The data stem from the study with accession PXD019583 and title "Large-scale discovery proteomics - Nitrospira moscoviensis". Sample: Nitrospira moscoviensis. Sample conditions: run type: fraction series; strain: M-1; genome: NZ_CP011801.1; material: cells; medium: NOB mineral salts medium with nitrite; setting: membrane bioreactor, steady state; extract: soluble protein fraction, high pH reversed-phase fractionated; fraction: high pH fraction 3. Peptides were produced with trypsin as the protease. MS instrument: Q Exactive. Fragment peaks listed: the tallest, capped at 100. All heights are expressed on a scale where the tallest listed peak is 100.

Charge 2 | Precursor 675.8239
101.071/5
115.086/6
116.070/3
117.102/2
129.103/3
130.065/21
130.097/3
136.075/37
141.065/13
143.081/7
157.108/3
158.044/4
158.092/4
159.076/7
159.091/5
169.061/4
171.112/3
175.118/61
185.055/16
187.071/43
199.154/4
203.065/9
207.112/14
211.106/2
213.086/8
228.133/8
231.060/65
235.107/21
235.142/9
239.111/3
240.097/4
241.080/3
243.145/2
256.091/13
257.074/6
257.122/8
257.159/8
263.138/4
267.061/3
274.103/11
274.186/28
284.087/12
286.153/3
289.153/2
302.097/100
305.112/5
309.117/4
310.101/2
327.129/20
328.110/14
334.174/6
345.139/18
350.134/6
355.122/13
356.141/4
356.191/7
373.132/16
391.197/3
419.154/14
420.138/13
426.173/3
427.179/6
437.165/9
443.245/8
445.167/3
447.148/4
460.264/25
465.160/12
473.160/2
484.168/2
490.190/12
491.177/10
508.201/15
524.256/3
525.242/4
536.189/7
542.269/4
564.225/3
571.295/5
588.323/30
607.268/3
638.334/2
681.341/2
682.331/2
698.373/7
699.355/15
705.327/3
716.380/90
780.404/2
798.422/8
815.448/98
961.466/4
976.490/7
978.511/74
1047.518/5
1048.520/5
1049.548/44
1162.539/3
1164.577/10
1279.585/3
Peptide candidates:
1) AN(deam)DAYVQQWVR: 0.99
Precursor mass error: -2.3 ppm
Explained intensity: 73%
Organism: Nitrospira moscoviensis
Assignments: 302.097 b3, 815.448 y6, 716.380 y5, 978.511 y7, 231.060 int(N(deam)D), 175.118 y1, 1049.548 y8, 187.071 b2, 136.075 immonium Y, 588.323 y4, 274.186 y2, 460.264 y3, 235.107 int(AY), 345.139 a4, 373.132 b4, 699.355 y5-NH3, 207.112 int(AY-CO), 355.122 b4-H2O, 465.160 int(N(deam)DAY), 284.087 b3-H2O, 274.103 a3, 1164.577 y9, 203.065 int(N(deam)D-CO), 235.142 int(YV-CO), 228.133 int(VQ), 257.122 int(QQ), 257.159 y2-NH3, 798.422 y6-NH3, 356.191 int(VQQ), 159.076 a2, 334.174 int(AYV), 350.134 int(DAY), 101.071 immonium Q, 571.295 y4-NH3, 159.091 immonium W, 542.269 int(VQQW), 158.092 y1-NH3, 263.138 int(YV), 169.061 b2-H2O, 391.197 int(YVQ), 157.108 y1-H2O, 286.153 int(WV)